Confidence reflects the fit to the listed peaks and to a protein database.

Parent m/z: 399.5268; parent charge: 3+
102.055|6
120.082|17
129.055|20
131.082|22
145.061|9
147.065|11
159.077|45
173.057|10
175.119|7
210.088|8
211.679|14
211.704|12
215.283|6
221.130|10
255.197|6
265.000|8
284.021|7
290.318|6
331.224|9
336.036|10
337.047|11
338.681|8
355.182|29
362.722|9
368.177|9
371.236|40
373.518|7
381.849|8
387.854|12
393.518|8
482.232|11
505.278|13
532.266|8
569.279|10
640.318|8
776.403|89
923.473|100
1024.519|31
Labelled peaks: immonium E = 102.055, immonium F = 120.082, int. GT-CO = 131.082, a2 = 145.061, int. GT = 159.077, b2 = 173.057, y1 = 175.119, y2 = 331.224, y9-H2O(2+) = 532.266, y6 = 776.403, y7 = 923.473, y8 = 1024.519
Sequences that fit:
  DGTFTNTERR: high, 99%
Modifications: none | Monoisotopic mass: 1195.5582 Da | Precursor mass error: +0.3 ppm | Cleavages seen: 5 of 9 | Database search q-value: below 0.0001 | Protein: Putative formate dehydrogenase YrhE (yrhE, Q795Y4) | Residues: 708-717

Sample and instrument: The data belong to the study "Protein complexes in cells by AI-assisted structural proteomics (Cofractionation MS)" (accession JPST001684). Sample from Bacillus subtilis subsp. subtilis str. 168. Sample conditions: strain: 168. The peptides result from digestion with trypsin. MS used: Q Exactive.